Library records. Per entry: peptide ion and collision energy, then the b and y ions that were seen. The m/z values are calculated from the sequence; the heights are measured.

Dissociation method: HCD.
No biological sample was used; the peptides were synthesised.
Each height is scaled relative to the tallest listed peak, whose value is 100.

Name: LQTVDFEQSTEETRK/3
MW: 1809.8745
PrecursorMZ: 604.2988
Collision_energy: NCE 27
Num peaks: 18
242.150 21 b2
343.198 3 b3
404.262 1 y3
425.717 1 y7(2+)
489.746 2 y8(2+)
533.304 2 y4
554.267 2 y9(2+)
627.802 7 y10(2+)
662.347 3 y5
685.315 18 y11(2+)
734.849 15 y12(2+)
763.394 4 y6
785.373 100 y13(2+)
849.402 8 y14(2+)
850.427 8 y7
978.485 4 y8
1107.528 2 y9
1369.623 2 y11

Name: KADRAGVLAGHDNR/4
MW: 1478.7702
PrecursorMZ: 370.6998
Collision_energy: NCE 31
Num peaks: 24
175.119 21 y1
271.128 71 y4(2+)
271.656 19 b5(2+)
289.162 100 y2
299.638 36 y5(2+)
335.157 29 y6(2+)
349.701 7 b7(2+)
389.211 10 y11(3+)
391.699 15 y7(2+)
404.189 72 y3
406.243 7 b8(2+)
427.553 13 y12(3+)
441.761 4 b9(2+)
451.232 96 y13(3+)
469.744 4 y9(2+)
470.272 4 b10(2+)
505.262 3 y10(2+)
541.248 23 y4
542.305 18 b5
583.313 3 y11(2+)
598.269 60 y5
669.306 48 y6
698.394 4 b7
782.390 7 y7

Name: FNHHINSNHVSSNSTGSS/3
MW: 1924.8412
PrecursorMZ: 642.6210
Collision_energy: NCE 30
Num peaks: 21
106.050 39 y1
193.082 56 y2
250.103 13 y3
262.119 6 b2
351.151 6 y4
399.178 24 b3
536.236 27 b4
551.252 54 b9(2+)
600.786 34 b10(2+)
644.302 20 b11(2+)
649.320 18 b5
687.819 14 b12(2+)
744.840 100 b13(2+)
763.363 7 b6
788.356 57 b14(2+)
838.880 20 b15(2+)
867.391 71 b16(2+)
910.907 10 b17(2+)
964.438 13 b8
1101.497 14 b9
1200.566 16 b10

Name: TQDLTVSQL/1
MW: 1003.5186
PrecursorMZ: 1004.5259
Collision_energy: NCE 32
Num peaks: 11
230.114 38 b2
260.160 7 y2
345.140 100 b3
347.193 14 y3
446.261 4 y4
458.225 22 b4
547.309 4 y5
559.272 21 b5
658.341 9 b6
745.373 3 b7
873.431 2 b8